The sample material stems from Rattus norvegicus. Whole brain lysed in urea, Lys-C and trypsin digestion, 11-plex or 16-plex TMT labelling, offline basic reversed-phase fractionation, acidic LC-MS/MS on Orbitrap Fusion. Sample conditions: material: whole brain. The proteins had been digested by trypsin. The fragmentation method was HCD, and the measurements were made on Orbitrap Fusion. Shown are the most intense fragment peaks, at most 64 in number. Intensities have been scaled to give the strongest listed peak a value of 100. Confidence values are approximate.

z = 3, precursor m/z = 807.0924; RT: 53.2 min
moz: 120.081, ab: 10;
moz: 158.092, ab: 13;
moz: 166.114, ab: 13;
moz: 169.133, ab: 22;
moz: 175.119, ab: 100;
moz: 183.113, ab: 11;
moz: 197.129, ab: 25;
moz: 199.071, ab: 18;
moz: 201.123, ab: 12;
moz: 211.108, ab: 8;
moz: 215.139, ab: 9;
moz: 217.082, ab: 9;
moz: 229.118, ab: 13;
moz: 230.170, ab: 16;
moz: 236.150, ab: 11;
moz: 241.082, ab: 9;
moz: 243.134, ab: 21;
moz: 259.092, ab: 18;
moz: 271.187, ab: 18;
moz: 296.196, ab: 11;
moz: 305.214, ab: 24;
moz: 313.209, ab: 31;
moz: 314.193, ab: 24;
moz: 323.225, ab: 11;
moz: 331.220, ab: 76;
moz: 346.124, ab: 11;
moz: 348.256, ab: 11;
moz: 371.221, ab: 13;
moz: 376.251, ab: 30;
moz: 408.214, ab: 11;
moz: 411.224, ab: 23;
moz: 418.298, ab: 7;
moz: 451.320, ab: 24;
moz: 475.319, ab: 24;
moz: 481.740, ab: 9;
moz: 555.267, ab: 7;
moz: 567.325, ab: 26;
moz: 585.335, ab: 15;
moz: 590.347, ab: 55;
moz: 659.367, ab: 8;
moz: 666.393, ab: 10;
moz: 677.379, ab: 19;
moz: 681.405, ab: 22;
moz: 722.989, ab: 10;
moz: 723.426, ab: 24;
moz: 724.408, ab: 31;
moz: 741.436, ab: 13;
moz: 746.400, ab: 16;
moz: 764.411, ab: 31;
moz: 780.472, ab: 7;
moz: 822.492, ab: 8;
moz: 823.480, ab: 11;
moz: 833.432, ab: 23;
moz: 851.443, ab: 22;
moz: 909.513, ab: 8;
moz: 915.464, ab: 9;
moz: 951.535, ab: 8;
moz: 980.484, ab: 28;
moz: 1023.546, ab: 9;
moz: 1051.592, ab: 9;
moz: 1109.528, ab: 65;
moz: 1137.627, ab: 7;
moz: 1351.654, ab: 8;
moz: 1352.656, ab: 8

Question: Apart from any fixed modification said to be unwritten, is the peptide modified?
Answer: Yes, specifically a TMTpro tag on the N-terminus.

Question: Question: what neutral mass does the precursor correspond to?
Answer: By the relation M = (m/z − 1.00728) × 3, M is 2418.255 Da.

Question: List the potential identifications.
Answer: {"[TMTpro]-AVDSSSEEIEVEVPVVDRR": "99%"}

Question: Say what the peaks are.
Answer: {"175.119": "y1", "331.220": "y2", "1109.528": "b8", "590.347": "b3", "313.209": "y2-H2O", "764.411": "b5", "724.408": "y6-NH3", "376.251": "b1", "980.484": "b7", "567.325": "int. PVVDR", "197.129": "int. VP", "305.214": "intact tag", "475.319": "b2", "723.426": "y6-H2O", "314.193": "y2-NH3", "411.224": "int. PVVD", "833.432": "b6-H2O", "851.443": "b6", "169.133": "int. VP-CO", "243.134": "int. EI", "677.379": "b4", "259.092": "int. EE", "199.071": "int. SE-H2O", "746.400": "b5-H2O", "229.118": "int. EV", "741.436": "y6", "166.114": "y2++", "371.221": "y6++", "158.092": "y1-NH3", "201.123": "int. EV-CO", "348.256": "a1", "823.480": "y7-NH3", "346.124": "int. SEE", "296.196": "int. VPV", "1051.592": "y9-NH3", "217.082": "int. SE", "215.139": "int. EI-CO", "915.464": "y16++", "241.082": "int. EE-H2O", "951.535": "y8-H2O", "822.492": "y7-H2O", "659.367": "b4-H2O", "1352.656": "b10 M+1", "211.108": "int. EV-H2O", "1351.654": "b10"}

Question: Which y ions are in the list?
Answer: y1, y2, y6 and y16.